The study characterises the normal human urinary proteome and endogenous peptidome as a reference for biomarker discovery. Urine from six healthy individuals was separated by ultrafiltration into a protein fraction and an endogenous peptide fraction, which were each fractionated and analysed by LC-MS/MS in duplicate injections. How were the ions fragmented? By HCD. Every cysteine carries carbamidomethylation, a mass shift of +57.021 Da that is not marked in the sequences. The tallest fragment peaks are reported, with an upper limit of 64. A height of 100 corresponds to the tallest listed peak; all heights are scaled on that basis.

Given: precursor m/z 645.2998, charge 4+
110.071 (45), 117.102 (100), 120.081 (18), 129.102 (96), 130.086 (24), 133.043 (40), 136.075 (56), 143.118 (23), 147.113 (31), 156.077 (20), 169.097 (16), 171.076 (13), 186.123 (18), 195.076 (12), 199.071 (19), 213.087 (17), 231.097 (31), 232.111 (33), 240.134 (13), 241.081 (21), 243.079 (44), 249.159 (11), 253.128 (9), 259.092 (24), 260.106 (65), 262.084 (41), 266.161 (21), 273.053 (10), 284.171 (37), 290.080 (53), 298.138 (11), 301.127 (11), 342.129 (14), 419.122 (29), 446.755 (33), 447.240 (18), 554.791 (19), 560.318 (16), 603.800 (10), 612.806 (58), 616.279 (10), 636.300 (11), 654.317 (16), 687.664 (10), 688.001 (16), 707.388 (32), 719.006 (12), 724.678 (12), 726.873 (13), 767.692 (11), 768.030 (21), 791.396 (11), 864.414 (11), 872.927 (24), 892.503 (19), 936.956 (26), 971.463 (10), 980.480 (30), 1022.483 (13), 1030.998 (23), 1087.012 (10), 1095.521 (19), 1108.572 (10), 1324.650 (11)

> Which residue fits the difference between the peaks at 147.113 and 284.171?
The gap is 137.058, which matches histidine (H), residue mass 137.059.

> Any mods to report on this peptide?
Nope.

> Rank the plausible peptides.
1) VCEETSGAYEKTDTDGKFLYHK (confidence 0.99)

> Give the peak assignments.
imm(H) (110.071) | imm(F) (120.081) | y1-H2O+ (129.102) | y1-NH3+ (130.086) | imm(C(cam)) (133.043) | imm(Y) (136.075) | y1+ (147.113) | internal-GK (186.123) | internal-ET-H2O (213.087) | internal-ET (231.097) | a2+ (232.111) | internal-EE-H2O (241.081) | internal-EE (259.092) | b2+ (260.106) | internal-CE-CO (262.084) | y2-H2O+ (266.161) | y2+ (284.171) | internal-CE (290.080) | internal-YH (301.127) | internal-CEE (419.122) | y7++ (446.755) | y3+ (447.240) | y9++ (554.791) | y4+ (560.318) | y11-NH3++ (654.317) | y18+++ (687.664) | y18+++ isotope (688.001) | y5+ (707.388) | y12++ (726.873) | y13++ (791.396) | y14-NH3++ (864.414) | y14++ (872.927) | y7+ (892.503) | y16++ (936.956) | y17-H2O++ (971.463) | y17++ (980.480) | y18-NH3++ (1022.483) | y18++ (1030.998) | y19-NH3++ (1087.012) | y19++ (1095.521) | y9+ (1108.572) | y11+ (1324.650)

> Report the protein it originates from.
Protein AMBP (AMBP, P02760), residues 90 to 111.

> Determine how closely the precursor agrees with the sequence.
The computed m/z is 645.2996; the error is therefore +0.3 ppm.